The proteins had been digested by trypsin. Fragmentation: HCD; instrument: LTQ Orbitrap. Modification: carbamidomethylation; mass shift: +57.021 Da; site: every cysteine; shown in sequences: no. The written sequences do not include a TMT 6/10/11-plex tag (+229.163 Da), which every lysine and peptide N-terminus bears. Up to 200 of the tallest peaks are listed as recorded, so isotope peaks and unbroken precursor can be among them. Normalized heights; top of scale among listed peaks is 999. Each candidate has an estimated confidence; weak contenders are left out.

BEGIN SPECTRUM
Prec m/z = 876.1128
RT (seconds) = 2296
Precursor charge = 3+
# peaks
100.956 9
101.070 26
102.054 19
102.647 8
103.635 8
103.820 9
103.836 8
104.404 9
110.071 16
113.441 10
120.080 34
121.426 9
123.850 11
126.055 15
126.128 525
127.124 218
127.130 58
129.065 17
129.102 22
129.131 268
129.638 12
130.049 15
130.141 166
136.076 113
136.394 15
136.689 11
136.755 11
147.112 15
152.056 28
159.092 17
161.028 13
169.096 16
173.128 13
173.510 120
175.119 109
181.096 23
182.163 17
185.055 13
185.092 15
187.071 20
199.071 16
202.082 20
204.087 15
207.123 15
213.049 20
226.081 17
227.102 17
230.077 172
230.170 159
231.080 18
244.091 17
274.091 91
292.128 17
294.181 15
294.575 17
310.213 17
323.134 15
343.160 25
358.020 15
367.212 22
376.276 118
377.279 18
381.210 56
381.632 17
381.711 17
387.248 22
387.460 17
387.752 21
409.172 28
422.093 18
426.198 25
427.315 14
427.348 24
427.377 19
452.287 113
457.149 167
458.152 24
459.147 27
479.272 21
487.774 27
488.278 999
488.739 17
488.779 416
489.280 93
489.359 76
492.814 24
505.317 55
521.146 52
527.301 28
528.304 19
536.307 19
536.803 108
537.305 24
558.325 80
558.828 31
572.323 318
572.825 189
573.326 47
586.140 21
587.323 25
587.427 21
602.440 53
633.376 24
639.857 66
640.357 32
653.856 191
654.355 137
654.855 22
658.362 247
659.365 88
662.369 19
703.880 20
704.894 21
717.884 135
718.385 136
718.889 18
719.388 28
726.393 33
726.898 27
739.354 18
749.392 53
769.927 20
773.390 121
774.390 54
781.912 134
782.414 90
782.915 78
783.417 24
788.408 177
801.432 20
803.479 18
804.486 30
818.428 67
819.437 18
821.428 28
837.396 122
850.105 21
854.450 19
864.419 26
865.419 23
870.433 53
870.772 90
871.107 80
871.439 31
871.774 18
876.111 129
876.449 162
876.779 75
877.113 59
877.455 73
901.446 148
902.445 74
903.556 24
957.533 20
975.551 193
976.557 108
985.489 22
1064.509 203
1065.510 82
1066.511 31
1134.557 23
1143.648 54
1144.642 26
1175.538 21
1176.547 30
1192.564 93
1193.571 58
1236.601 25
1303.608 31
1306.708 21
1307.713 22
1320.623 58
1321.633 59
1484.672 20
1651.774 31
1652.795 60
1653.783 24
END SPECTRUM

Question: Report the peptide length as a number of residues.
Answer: 19 residues.

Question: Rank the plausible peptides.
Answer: KGESDPAYQQYQDAANNLR [0.99]

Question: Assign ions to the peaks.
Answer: {"101.070": "imm. Q", "102.054": "imm. E", "126.128": "reporter ion", "127.124": "reporter ion", "127.130": "reporter ion", "129.131": "reporter ion", "130.141": "reporter ion", "136.076": "imm. Y", "169.096": "int PA", "175.119": "y1", "187.071": "int GE", "230.170": "whole tag", "244.091": "int QD", "292.128": "int YQ", "387.248": "b3++", "387.752": "b3++ isotope", "479.272": "b5-H2O++", "488.278": "b5++", "488.779": "b5++ isotope", "489.280": "b5++ 2nd isotope", "536.803": "b6++", "537.305": "b6++ isotope", "572.323": "b7++", "572.825": "b7++ isotope", "573.326": "b7++ 2nd isotope", "587.323": "y5", "587.427": "b1", "653.856": "b8++", "654.355": "b8++ isotope", "654.855": "b8++ 2nd isotope", "658.362": "y6", "659.365": "y6 isotope", "717.884": "b9++", "718.385": "b9++ isotope", "718.889": "b9++ 2nd isotope", "719.388": "b9++ 3rd isotope", "773.390": "y7", "774.390": "y7 isotope", "781.912": "b10++", "782.414": "b10++ isotope", "782.915": "b10++ 2nd isotope", "783.417": "b10++ 3rd isotope", "870.433": "prec-NH3+++", "870.772": "prec-NH3+++ isotope", "871.107": "prec-NH3+++ 2nd isotope", "871.439": "prec-NH3+++ 3rd isotope", "876.111": "prec+++", "876.449": "prec+++ isotope", "876.779": "prec+++ 2nd isotope", "877.113": "prec+++ 3rd isotope", "901.446": "y8", "902.445": "y8 isotope", "957.533": "b5-H2O", "975.551": "b5", "976.557": "b5 isotope", "1064.509": "y9", "1065.510": "y9 isotope", "1066.511": "y9 2nd isotope", "1143.648": "b7", "1144.642": "b7 isotope", "1175.538": "y10-NH3", "1176.547": "y10-NH3 isotope", "1192.564": "y10", "1193.571": "y10 isotope", "1303.608": "y11-NH3", "1306.708": "b8", "1307.713": "b8 isotope", "1320.623": "y11", "1321.633": "y11 isotope", "1651.774": "y14"}

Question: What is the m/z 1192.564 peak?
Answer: m/z 1192.564 represents y10, namely the last 10 residues (QYQDAANNLR), charge 1+.